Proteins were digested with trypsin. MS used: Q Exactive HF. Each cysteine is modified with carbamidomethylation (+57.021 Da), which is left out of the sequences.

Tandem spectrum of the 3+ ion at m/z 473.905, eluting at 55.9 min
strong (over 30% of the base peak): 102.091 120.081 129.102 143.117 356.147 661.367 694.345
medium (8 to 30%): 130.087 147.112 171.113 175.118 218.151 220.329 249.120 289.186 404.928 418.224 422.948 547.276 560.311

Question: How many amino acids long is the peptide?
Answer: Number of residues: 12.

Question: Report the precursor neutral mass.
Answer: 1418.693 Da, found by subtracting 1.00728 from the m/z and multiplying the difference by 3.

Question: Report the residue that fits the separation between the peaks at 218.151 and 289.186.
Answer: The peaks are 71.035 apart, matching alanine (A) with residue mass 71.037.

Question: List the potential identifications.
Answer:
1) KEPEEIFEEAAK 99%

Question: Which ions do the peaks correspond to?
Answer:
120.081  immonium F
129.102  y1-H2O
130.087  y1-NH3
147.112  y1
218.151  y2
289.186  y3
356.147  internal-EPE
418.224  y4
547.276  y5
694.345  y6

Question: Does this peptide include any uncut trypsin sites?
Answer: 1 missed, following K1.

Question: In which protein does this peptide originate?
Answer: Translation initiation factor IF-2 (infB, Q97S57), residues 264 to 275.

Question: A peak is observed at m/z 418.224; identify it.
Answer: The ion at m/z 418.224 is y4, corresponding to the last 4 residues (EAAK), charge 1+.

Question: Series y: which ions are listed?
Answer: y1, y2, y3, y4, y5 and y6.